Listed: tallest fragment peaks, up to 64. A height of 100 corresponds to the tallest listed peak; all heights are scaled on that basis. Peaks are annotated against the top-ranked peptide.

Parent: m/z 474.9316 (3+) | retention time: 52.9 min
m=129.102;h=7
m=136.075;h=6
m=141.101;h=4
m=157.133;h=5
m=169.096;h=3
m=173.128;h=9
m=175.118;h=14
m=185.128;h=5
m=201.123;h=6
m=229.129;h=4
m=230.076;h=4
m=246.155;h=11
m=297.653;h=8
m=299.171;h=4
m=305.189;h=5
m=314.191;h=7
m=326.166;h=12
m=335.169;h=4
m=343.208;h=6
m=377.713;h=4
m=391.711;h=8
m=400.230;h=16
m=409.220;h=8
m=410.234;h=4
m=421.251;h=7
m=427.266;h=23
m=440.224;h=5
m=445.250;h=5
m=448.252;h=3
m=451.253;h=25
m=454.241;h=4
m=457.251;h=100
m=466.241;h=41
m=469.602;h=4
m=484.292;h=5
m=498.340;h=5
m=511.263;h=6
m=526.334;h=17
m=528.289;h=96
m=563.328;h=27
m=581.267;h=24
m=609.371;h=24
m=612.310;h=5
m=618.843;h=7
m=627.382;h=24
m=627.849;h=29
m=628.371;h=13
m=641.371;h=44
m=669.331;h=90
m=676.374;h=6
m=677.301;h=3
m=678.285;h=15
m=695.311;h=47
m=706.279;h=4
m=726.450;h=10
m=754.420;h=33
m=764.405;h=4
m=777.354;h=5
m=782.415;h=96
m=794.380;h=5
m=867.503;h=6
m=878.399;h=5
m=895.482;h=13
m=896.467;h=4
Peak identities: {"internal-AP-CO": 141.101, "internal-IA-CO": 157.133, "internal-AP": 169.096, "y1+": 175.118, "internal-IA": 185.128, "y5++": 229.129, "y2+": 246.155, "b6-H2O++": 297.653, "internal-IAGG": 299.171, "b7-H2O++": 326.166, "b7++": 335.169, "y3+": 343.208, "b8++": 391.711, "y4+": 400.230, "y5-NH3+": 440.224, "b9++": 448.252, "b4+": 454.241, "y5+": 457.251, "b5+": 511.263, "y6+": 528.289, "b6+": 612.310, "y7+": 641.371, "b7+": 669.331, "a8+": 754.420, "b8-H2O+": 764.405, "b8+": 782.415}
First choice: RAPEGTGIIAGGPAR [very strong, 99%]
Modified residues: none
Molecular formula: C60H103N21O19
Monoisotopic mass: 1421.7739 Da
Error: -0.7 ppm
Intensity explained: 56%
Cleavages seen: 11 of 14
Species: [Clostridium] asparagiforme
Order not fixed by the main ion series: R1-E4
Probable second peptide in the scan: KGQIVTVNDGYAR, charge 3, m/z 474.26; its peaks: y3+ 409.220, b4+ 427.266, y4+ 466.241, b5+ 526.334, y5+ 581.267, b6+ 627.382, y6+ 695.311, b7+ 726.450, y7+ 794.380

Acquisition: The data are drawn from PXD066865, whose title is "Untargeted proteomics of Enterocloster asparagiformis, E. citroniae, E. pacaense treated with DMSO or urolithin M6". Conditions of this sample: material: cell lysate; treatment: vehicle (DMSO); time: 4 h. Proteins were subjected to digestion with trypsin. Spectrometer: Orbitrap Fusion.